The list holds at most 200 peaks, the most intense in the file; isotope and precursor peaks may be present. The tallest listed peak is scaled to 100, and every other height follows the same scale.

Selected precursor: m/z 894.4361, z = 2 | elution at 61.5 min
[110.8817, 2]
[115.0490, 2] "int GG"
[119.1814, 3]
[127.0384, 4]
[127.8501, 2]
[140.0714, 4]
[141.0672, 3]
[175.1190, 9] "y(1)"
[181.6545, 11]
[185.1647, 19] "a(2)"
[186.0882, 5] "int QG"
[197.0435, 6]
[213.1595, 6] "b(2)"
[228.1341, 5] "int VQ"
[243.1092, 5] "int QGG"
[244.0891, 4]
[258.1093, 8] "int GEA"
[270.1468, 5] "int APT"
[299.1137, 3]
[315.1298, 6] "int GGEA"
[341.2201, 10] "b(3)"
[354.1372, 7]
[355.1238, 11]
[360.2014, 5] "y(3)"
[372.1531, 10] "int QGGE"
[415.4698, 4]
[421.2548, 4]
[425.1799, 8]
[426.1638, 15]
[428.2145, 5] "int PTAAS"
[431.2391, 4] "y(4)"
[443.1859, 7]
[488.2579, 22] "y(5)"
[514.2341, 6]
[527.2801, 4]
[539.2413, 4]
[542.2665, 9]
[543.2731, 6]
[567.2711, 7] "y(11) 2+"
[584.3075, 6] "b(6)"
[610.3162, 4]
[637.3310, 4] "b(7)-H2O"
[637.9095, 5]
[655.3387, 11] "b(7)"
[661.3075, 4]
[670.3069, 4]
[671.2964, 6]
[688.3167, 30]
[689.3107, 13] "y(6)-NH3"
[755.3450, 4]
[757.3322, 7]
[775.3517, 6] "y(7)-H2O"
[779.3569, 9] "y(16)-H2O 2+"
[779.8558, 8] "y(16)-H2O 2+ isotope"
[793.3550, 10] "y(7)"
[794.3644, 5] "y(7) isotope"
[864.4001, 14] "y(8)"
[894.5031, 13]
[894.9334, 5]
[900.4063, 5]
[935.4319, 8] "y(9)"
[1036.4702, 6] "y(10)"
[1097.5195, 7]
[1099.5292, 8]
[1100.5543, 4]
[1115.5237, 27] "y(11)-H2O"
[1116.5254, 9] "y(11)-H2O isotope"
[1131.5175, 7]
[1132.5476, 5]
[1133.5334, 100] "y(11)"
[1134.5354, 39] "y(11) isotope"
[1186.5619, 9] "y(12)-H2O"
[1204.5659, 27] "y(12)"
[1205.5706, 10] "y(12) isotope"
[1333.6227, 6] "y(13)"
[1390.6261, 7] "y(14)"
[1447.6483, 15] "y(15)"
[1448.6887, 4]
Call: LVQGGEAPTAASW(diox)GAANR
How sure: 90%
PTMs: dioxidation on W13
Chemical formula: C75H118N24O27
Explained intensity: 66%
Backbone bonds with an ion: 14 of 17
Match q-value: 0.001
Protein match: Glutamine synthetase (glnA2, P9WN37)
Protein's organism: Mycobacterium tuberculosis
Precursor neutral mass: 1786.858 Da
Order not shown by the fragments: L1-V2, S12-W13, A16-N17

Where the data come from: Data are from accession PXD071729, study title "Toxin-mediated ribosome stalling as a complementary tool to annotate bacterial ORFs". The biological source of the sample is Mycobacterium tuberculosis H37Rv. The digestion used trypsin. Instrument = Orbitrap Eclipse.